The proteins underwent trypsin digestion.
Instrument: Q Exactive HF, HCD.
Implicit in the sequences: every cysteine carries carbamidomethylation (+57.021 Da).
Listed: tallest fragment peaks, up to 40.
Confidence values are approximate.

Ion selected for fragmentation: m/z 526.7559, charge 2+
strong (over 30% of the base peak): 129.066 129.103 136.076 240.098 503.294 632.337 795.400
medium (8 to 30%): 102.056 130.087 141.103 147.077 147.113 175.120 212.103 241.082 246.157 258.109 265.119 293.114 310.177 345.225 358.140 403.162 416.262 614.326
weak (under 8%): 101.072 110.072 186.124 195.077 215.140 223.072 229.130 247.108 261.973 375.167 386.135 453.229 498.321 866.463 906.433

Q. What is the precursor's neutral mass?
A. 1051.497 Da, calculated as (m/z − 1.00728) × 2.

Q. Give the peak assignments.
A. 101.072 -> Q immonium; 102.056 -> a1; 136.076 -> Y immonium; 175.120 -> y1; 229.130 -> y2-NH3; 240.098 -> b2-H2O; 241.082 -> b2-NH3; 246.157 -> y2; 258.109 -> b2; 265.119 -> int. YE-CO; 293.114 -> int. YE; 345.225 -> y3; 403.162 -> b3-H2O; 416.262 -> y4; 453.229 -> y8-H2O^2+; 503.294 -> y5; 614.326 -> y6-H2O; 632.337 -> y6; 795.400 -> y7; 906.433 -> y8-NH3

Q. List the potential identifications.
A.
1. EQYESAVAR, probability 99%

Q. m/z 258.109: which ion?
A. The peak at m/z 258.109 comes from b2, that is, the first 2 residues (EQ), charge 1+.

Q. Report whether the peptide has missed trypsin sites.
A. No.